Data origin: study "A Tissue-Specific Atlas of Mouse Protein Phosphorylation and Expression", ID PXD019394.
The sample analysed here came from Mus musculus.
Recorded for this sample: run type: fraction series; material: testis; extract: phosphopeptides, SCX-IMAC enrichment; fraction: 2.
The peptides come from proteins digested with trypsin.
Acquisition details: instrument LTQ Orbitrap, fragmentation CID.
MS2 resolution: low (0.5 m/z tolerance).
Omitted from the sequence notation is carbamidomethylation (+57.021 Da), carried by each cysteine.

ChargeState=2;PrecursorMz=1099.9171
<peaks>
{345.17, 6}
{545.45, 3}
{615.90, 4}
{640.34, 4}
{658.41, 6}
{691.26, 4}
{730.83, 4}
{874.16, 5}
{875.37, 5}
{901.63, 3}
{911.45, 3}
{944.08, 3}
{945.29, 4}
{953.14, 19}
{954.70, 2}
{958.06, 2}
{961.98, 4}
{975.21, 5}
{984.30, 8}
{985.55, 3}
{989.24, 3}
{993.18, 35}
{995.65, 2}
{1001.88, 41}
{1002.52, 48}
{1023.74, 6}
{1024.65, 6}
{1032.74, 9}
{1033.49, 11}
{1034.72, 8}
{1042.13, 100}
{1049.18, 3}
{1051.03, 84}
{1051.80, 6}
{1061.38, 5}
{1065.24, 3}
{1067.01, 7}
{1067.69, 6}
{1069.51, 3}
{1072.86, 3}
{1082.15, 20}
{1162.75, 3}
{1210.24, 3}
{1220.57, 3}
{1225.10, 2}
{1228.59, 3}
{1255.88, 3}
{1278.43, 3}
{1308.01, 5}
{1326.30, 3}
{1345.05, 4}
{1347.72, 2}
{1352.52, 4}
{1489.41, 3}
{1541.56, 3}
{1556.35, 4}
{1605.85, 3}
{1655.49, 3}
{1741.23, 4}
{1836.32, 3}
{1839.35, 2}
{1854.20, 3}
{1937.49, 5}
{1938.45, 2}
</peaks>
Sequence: SYSRQS[Phospho]S[Phospho]SS[Phospho]DTDLSLTPK
Estimated confidence: long shot, 10%
Also possible: SYSRQS[Phospho]SS[Phospho]S[Phospho]DTDLSLTPK [long shot, 10%]; SYS[Phospho]RQSSS[Phospho]S[Phospho]DTDLSLTPK [long shot, 10%]; SYS[Phospho]RQSS[Phospho]SS[Phospho]DTDLSLTPK [long shot, 5%]
Annotation under the best match: 345.17 y3; 545.45 y5; 640.34 y6-18; 658.41 y6; 691.26 b6-98; 945.29 b8-98; 1051.03 p-98^2; 1210.24 b9; 1541.56 b12; 1556.35 b13-98; 1937.49 b16-18; 1938.45 b16-18 iso1